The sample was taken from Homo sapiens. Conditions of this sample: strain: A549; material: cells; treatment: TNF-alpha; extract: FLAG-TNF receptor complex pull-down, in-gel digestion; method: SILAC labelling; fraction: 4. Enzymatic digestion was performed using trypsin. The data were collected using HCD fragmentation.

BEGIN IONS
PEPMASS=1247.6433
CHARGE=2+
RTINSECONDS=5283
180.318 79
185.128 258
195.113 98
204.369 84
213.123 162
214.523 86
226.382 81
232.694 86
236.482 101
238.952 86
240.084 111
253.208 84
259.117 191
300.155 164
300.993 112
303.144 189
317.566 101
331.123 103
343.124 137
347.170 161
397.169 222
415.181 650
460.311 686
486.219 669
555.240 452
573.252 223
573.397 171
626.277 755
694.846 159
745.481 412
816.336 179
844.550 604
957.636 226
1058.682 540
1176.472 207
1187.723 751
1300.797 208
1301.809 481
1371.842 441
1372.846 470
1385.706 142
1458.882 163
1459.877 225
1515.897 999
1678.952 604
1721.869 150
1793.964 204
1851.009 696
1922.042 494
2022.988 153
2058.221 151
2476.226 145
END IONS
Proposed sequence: [Acetyl]-AVSDASAGDYGSAIETLVTAISLIK (90%)
Modifications: acetylation on the N-terminus
Monoisotopic mass: 2493.2850 Da
Error: -5.2 ppm
Backbone bonds with an ion: 18 of 24
Residues whose order the peaks leave open: A1-V2, G8-D9, T19-A20, S22-K25
Assigned peaks: y4 at 460.311 | y5 at 573.397 | y7 at 745.481 | y8 at 844.550 | y9 at 957.636 | y10 at 1058.682 | y11 at 1187.723 | y12 at 1300.797 | y13 at 1371.842 | y14 at 1458.882 | y15 at 1515.897 | y16 at 1678.952 | y18 at 1851.009 | y19 at 1922.042 | b2 at 213.123 | b3 at 300.155 | b4 at 415.181 | b5 at 486.219 | b6 at 573.252 | b9 at 816.336 | b2-H2O at 195.113 | b4-H2O at 397.169 | b6-H2O at 555.240 | b7-H2O at 626.277 | b13-H2O at 1176.472 | a2 at 185.128 | SAGD internal at 331.123 | y13 M+1 at 1372.846 | y14 M+1 at 1459.877